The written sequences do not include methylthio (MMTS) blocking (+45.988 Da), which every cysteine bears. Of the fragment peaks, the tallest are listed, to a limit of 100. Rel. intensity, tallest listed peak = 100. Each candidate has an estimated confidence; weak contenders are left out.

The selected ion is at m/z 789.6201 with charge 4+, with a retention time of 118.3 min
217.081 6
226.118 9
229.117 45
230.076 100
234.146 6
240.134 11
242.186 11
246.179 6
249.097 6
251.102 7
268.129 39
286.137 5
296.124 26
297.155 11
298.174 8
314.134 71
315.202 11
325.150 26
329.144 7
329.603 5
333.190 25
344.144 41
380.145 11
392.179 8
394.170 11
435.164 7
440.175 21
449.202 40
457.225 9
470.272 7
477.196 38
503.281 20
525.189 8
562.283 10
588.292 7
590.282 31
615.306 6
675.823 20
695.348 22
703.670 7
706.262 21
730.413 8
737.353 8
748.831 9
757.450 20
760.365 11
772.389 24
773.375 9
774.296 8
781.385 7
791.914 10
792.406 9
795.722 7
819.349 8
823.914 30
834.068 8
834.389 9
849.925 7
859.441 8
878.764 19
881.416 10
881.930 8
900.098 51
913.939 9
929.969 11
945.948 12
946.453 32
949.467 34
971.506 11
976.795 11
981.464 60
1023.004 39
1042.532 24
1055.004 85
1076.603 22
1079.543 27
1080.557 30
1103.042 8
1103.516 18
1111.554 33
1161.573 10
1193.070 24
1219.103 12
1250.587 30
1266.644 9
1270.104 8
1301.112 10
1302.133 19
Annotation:
695.348: y11 2+
823.914: y13 2+ +KE
881.416: y14 2+ +D
945.948: y15 2+ +E
981.464: y16 2+ +A
1055.004: y17 2+ +F
703.670: y17 3+
1111.554: y18 2+ +L
1193.070: y19 2+ +Y
795.722: y19 3+
1250.587: y20 2+ +D
834.068: y20 3+
1301.112: y21 2+ +T
900.098: y22 3+ +P
229.117: b2 +EV
286.137: b3 +G
791.914: y13-CH4SO 2+
949.467: y16-CH4SO 2+
1023.004: y17-CH4SO 2+
1079.543: y18-CH4SO 2+
1103.042: y18-NH3 2+
268.129: b3-H2O
325.150: b4-H2O
440.175: b5-H2O
230.076: int. GGD
296.124: int. DPT-H2O
314.134: int. DPT
329.144: int. VGGD
380.145: int. TDY
392.179: int. DYL
477.196: int. PTDY
590.282: int. PTDYL
737.353: int. PTDYLF
Peptide matches:
- EVGGDPTDYLFAEDKENALM(ox)EQNRLER (99%)
Modified residues: oxidation on M20; Chemical formula: C133H207N37O50S; Theoretical neutral mass: 3154.4513 Da; Organism: Saccharomyces cerevisiae; Order not shown by the fragments: E1-V2, G4-D5, K15-E16, N17-R27

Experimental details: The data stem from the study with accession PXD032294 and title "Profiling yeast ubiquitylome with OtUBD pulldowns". The specimen is from Saccharomyces cerevisiae. Recorded for this sample: material: whole cell lysate, affinity pulldown eluate; medium: YPD; time: mid-exponential phase. The peptides come from proteins digested with trypsin. Which instrument? Q Exactive.